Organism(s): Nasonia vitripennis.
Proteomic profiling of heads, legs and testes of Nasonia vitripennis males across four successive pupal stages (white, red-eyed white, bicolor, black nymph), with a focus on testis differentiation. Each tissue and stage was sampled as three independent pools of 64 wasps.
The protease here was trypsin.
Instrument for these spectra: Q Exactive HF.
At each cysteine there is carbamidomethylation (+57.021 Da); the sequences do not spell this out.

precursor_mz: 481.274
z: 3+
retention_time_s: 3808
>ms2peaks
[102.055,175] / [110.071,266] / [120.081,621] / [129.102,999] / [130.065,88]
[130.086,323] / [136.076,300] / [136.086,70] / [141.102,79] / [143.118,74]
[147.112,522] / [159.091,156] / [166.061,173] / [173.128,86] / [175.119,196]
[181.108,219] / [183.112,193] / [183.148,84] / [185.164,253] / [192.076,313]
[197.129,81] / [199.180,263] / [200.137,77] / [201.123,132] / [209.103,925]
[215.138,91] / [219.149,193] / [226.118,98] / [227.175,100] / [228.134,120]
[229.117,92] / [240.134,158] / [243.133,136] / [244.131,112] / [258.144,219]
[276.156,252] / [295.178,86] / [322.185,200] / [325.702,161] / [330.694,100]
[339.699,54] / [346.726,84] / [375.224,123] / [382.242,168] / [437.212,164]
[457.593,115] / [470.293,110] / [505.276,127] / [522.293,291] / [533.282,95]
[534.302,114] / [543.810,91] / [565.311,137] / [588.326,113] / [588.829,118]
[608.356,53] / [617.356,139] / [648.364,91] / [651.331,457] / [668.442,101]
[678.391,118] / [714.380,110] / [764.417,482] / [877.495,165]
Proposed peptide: AHLDKLLEFVEK
Reliability: 99%
PTMs: none; Calculated monoisotopic mass: 1440.7977 Da; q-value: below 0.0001; Neutral mass: 1440.800 Da
Ions assigned: 102.055 (immonium E), 110.071 (immonium H), 120.081 (immonium F), 129.102 (y1-H2O), 130.086 (y1-NH3), 147.112 (y1), 181.108 (a2), 199.180 (internal-LL-CO), 201.123 (internal-LD-CO), 209.103 (b2), 215.138 (internal-LE-CO), 227.175 (internal-LL), 229.117 (internal-LD), 243.133 (internal-LE), 244.131 (internal-DK), 258.144 (y2-H2O), 276.156 (y2), 322.185 (b3), 330.694 (b6-H2O(2+)), 339.699 (b6(2+)), 375.224 (y3), 437.212 (b4), 457.593 (y11(3+)), 470.293 (internal-LDKL), 522.293 (y4), 534.302 (b9(2+)), 565.311 (b5), 608.356 (y10-H2O(2+)), 617.356 (y10(2+)), 648.364 (b11(2+)), 651.331 (y5), 678.391 (b6), 764.417 (y6), 877.495 (y7)